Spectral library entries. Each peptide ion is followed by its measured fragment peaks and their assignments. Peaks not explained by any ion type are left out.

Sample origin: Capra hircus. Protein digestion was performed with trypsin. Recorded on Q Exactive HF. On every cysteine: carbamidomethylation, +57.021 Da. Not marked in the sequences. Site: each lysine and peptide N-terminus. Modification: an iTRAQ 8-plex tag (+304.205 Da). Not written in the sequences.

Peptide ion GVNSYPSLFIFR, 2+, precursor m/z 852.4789
ion at 136.0760, 440 immonium Y
ion at 158.0927, 238 y1-NH3
ion at 175.1192, 789 y1
ion at 305.1613, 243 y2-NH3
ion at 305.2107, 318 tag ion
ion at 322.1877, 1000 y2
ion at 362.2300, 877 b1
ion at 433.3043, 302 a2
ion at 445.2443, 224 PSLF internal
ion at 461.2990, 249 b2
ion at 558.3284, 189 b3-NH3
ion at 582.3419, 186 y4
ion at 797.4406, 201 a5
ion at 825.4338, 295 b5
ion at 879.5087, 650 y7
ion at 991.5309, 179 b7-H2O
ion at 1042.5776, 179 y8
ion at 1243.6467, 359 y10
Match probability: 0.90

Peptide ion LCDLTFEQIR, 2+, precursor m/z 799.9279
ion at 101.0711, 300 immonium Q
ion at 133.0431, 377 immonium C(cam)
ion at 158.0917, 233 y1-NH3
ion at 175.1185, 756 y1
ion at 271.1751, 188 y2-NH3
ion at 389.1469, 204 CDL internal
ion at 416.2601, 343 y3
ion at 418.2912, 500 b1
ion at 693.3423, 229 b3
ion at 793.4251, 255 y6
ion at 906.5079, 769 y7
ion at 1181.5648, 618 y9
ion at 1294.6455, 1000 b8-NH3
Match probability: 0.98

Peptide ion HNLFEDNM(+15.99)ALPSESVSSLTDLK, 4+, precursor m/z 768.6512
ion at 110.0717, 322 immonium H
ion at 157.0969, 156 PS-CO internal
ion at 167.0813, 125 PS-H2O internal
ion at 185.0923, 165 PS internal
ion at 278.6591, 145 b2++
ion at 442.2702, 187 b1
ion at 451.3124, 741 y1
ion at 530.7711, 304 b6++
ion at 564.3986, 391 y2
ion at 587.7909, 703 b7++
ion at 652.7933, 134 b8-NH3++
ion at 661.3109, 1000 b8++
ion at 669.3889, 215 b3
ion at 679.4221, 189 y3
ion at 696.8289, 537 b9++
ion at 780.4756, 217 y4
ion at 816.4742, 170 b4
ion at 1060.5299, 115 b6
Match probability: 0.99

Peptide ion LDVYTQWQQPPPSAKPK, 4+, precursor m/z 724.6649
ion at 101.0709, 297 immonium Q
ion at 136.0757, 368 immonium Y
ion at 159.0914, 1000 immonium W
ion at 315.1440, 112 QW internal
ion at 418.2923, 249 b1
ion at 444.9494, 220 y7+++
ion at 451.3156, 193 y1
ion at 533.3195, 763 b2
ion at 548.3671, 688 y2
ion at 618.3972, 332 y6++
ion at 632.3894, 599 b3
ion at 666.9228, 672 y7++
ion at 715.4512, 394 y8++
ion at 785.4835, 91 PPSAK internal
ion at 795.4500, 319 b4
ion at 878.4896, 181 b5-H2O
ion at 896.5009, 118 b5
ion at 1006.5521, 112 b6-H2O
ion at 1024.5551, 320 b6
ion at 1235.7872, 132 y6
Match probability: 0.99

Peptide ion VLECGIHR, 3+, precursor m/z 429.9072
ion at 102.0549, 370 immonium E
ion at 110.0712, 684 immonium H
ion at 133.0434, 210 immonium C(cam)
ion at 156.5921, 86 y2++
ion at 158.0936, 98 y1-NH3
ion at 175.1191, 541 y1
ion at 218.0589, 59 CG internal
ion at 295.1527, 194 y2-NH3
ion at 312.1786, 222 y2
ion at 376.2833, 143 a1
ion at 404.2776, 1000 b1
ion at 425.2628, 72 y3
ion at 482.2831, 342 y4
ion at 517.3621, 178 b2
ion at 625.2815, 78 y5-NH3
ion at 642.3157, 344 y5
ion at 753.3463, 104 y6-H2O
ion at 771.3572, 194 y6
Match probability: 0.99

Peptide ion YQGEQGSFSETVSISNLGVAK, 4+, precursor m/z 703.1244
ion at 101.0712, 352 immonium Q
ion at 102.0552, 330 immonium E
ion at 136.0762, 192 immonium Y
ion at 305.2083, 425 tag ion
ion at 440.2793, 188 a1
ion at 451.3141, 1000 y1
ion at 468.2738, 478 b1
ion at 522.3523, 858 y2
ion at 596.3284, 407 b2
ion at 621.4188, 183 y3
ion at 653.3491, 216 b3
ion at 678.4408, 684 y4
ion at 782.3959, 435 b4
ion at 910.4510, 203 b5
ion at 1036.4913, 304 b7-H2O
ion at 1054.5138, 222 b7
Match probability: 0.99